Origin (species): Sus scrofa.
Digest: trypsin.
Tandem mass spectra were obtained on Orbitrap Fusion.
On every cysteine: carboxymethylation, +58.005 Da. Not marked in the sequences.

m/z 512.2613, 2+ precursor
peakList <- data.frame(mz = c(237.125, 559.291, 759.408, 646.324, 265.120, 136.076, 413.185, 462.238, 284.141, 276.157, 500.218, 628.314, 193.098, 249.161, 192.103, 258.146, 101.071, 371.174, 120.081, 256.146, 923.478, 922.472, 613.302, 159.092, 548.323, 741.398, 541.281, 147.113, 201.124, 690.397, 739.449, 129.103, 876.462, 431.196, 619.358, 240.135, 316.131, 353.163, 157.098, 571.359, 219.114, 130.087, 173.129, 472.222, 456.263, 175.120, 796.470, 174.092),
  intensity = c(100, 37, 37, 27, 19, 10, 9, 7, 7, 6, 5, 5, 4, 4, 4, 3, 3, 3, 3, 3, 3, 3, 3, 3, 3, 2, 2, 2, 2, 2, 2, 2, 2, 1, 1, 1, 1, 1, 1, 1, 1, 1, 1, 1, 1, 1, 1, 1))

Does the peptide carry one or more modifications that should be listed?
The answer is no.

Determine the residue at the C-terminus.
Lysine, symbol K.

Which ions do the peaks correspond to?
129.103: y1-H2O | 130.087: y1-NH3 | 136.076: immonium Y | 147.113: y1 | 159.092: immonium W | 173.129: IS-CO internal | 201.124: IS internal | 237.125: a2 | 256.146: PW-CO internal | 258.146: y2-H2O | 265.120: b2 | 276.157: y2 | 284.141: PW internal | 316.131: WE internal | 353.163: SPW-H2O internal | 371.174: SPW internal | 413.185: PWE internal | 462.238: y3 | 500.218: SPWE internal | 541.281: y4-H2O | 559.291: y4 | 628.314: y5-H2O | 646.324: y5 | 741.398: y6-H2O | 759.408: y6 | 922.472: y7 | 923.478: y7 M+1

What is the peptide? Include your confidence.
TYISPWEK
Confidence: almost certain
Also possible: none

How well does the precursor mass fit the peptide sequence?
Using the theoretical m/z of 512.2609, one obtains an error of +0.7 ppm.

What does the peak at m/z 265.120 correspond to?
The annotation at m/z 265.120 is b2, which stands for the first 2 residues (TY), charge 1+.

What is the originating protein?
Myozenin-1 (MYOZ1, Q4PS85), residues 182 to 189.